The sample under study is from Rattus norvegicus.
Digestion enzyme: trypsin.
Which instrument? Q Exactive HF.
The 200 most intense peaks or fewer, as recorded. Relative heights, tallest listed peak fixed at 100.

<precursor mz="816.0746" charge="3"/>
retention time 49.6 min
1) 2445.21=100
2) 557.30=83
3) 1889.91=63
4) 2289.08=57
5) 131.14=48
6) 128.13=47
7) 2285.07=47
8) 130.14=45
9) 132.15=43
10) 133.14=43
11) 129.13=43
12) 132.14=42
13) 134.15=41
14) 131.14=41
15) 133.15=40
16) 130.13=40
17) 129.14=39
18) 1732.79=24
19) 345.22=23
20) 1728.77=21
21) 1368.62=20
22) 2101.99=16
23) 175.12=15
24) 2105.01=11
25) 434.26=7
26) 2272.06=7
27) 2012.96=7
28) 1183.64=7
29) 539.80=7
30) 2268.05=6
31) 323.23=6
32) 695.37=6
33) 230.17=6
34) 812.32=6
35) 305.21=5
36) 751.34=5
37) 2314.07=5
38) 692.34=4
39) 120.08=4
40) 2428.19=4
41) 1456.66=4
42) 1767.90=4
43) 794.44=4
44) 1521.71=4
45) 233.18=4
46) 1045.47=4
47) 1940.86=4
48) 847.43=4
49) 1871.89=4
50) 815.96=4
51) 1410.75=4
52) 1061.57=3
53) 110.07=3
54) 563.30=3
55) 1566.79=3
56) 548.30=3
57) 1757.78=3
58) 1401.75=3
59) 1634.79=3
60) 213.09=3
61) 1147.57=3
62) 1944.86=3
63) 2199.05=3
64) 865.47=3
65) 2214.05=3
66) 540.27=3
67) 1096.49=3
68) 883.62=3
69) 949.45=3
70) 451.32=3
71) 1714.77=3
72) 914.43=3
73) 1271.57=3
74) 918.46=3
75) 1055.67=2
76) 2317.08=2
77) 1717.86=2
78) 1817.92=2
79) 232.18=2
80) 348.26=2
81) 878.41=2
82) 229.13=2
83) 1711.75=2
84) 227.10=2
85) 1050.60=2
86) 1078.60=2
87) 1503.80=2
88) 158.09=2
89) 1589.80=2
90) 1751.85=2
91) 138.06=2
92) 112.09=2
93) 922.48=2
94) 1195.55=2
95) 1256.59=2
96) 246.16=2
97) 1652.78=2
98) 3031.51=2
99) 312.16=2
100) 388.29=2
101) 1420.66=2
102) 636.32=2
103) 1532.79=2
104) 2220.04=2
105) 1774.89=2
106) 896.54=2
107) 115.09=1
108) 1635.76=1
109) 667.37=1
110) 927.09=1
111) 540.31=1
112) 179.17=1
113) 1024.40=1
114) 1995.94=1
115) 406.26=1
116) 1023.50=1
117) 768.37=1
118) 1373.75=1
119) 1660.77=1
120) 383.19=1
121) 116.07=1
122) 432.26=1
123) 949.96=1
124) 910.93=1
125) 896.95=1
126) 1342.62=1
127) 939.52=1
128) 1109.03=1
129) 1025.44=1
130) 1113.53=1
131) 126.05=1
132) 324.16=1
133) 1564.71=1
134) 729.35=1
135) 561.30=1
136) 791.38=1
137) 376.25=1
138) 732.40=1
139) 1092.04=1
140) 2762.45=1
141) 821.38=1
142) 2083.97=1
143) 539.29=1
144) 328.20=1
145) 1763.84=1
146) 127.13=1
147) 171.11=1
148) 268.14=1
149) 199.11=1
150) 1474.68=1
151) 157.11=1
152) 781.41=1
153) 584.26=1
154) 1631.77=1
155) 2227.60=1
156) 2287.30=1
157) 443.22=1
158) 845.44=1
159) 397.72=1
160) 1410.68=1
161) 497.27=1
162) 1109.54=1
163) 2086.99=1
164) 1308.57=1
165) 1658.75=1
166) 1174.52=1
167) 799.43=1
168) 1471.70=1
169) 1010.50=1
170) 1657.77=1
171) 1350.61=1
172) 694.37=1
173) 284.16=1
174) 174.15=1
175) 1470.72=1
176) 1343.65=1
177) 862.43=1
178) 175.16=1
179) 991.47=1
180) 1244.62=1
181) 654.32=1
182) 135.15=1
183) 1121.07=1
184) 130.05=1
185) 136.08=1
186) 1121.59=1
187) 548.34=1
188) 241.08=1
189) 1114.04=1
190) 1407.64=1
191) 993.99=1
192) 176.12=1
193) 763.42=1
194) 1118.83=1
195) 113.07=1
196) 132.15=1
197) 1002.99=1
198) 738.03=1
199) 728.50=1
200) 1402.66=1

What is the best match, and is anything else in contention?
(+304.21)-ENFVAGRPPEMGQGDPDVAR
ID confidence: firm, 99%

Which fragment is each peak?
mz,ion
112.09,immonium R-17
120.08,immonium F
127.13,reporter
128.13,reporter
129.13,reporter
129.14,reporter
130.13,reporter
130.14,reporter
131.14,reporter
131.14,reporter
132.14,reporter
132.15,reporter
132.15,reporter
133.14,reporter
133.15,reporter
134.15,reporter
135.15,reporter
157.11,y1-18
158.09,y1-17
171.11,int. VA
175.12,y1
176.12,y1 iso1
199.11,int. PE-28
213.09,int. DP
227.10,int. PE
229.13,y2-17
246.16,y2
305.21,intact tag
312.16,int. PDV
324.16,int. PPE
328.20,y3-17
345.22,y3
383.19,int. PDVA
406.26,a1
434.26,b1
443.22,y4-17
539.29,y5-18
539.80,b7^2
540.27,y5-17
548.30,b2
557.30,y5
654.32,y6-18
667.37,a3
695.37,b3
729.35,y7
791.38,y15^2
794.44,b4
865.47,b5
914.43,y9
993.99,b16^2
1045.47,y10
1050.60,a7
1061.57,b7-17
1078.60,b7
1174.52,y11
1271.57,y12
1350.61,y13-18
1368.62,y13
1373.75,a10
1401.75,b10
1532.79,b11
1564.71,y15-17
1589.80,b12
1635.76,y16-17
1652.78,y16
1717.86,b13
1751.85,y17
1774.89,b14
1889.91,b15
1995.94,y19-17
2012.96,y19
2083.97,b17-18
2101.99,b17

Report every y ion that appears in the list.
y1, y2, y3, y5, y7, y9, y10, y11, y12, y13, y15, y16, y17 and y19.

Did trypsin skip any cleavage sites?
There are none.